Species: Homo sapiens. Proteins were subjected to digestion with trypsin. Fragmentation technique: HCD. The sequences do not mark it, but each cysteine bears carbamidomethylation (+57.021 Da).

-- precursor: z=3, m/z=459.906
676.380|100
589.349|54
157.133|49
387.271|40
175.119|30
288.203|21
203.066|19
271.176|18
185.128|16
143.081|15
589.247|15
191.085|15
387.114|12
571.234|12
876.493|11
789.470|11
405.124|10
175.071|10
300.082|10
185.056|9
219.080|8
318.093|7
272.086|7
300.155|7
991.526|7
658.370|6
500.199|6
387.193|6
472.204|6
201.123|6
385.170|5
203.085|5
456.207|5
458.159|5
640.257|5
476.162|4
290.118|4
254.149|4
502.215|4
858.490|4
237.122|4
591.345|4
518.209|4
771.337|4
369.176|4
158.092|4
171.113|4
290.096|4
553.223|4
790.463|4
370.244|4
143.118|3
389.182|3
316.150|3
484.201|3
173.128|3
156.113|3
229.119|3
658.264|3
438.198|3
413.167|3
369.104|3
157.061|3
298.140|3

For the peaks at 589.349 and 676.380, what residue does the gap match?
The observed gap, 87.031, agrees with the residue mass of serine (S), 87.032.

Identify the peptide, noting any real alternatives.
ALDSDSLSMAVLR 99%

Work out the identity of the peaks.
{"int AV-CO": 143.118, "a2": 157.133, "y1-NH3": 158.092, "int AV": 171.113, "int SL-CO": 173.128, "int DS-CO": 175.071, "y1": 175.119, "int DS-H2O": 185.056, "b2": 185.128, "int SM-CO": 191.085, "int SL": 201.123, "int DS": 203.066, "int MA": 203.085, "int SM": 219.080, "int LD": 229.119, "y2-NH3": 271.176, "int SDS-H2O": 272.086, "y2": 288.203, "int SDS": 290.096, "int SMA": 290.118, "int LDS-H2O": 298.140, "int DSD-H2O": 300.082, "b3": 300.155, "int LDS": 316.150, "int DSD": 318.093, "b4-H2O": 369.176, "y3-NH3": 370.244, "y3": 387.271, "int SMAV": 389.182, "int DSDS": 405.124, "b5-H2O": 484.201, "b5": 502.215, "b6-H2O": 571.234, "b6": 589.247, "y5": 589.349, "y6-H2O": 658.370, "y6": 676.380, "y7": 789.470, "y8-H2O": 858.490, "y8": 876.493, "y9": 991.526}

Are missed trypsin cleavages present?
None were missed.

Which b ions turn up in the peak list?
b2, b3, b5 and b6.

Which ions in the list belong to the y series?
y1, y2, y3, y5, y6, y7, y8 and y9.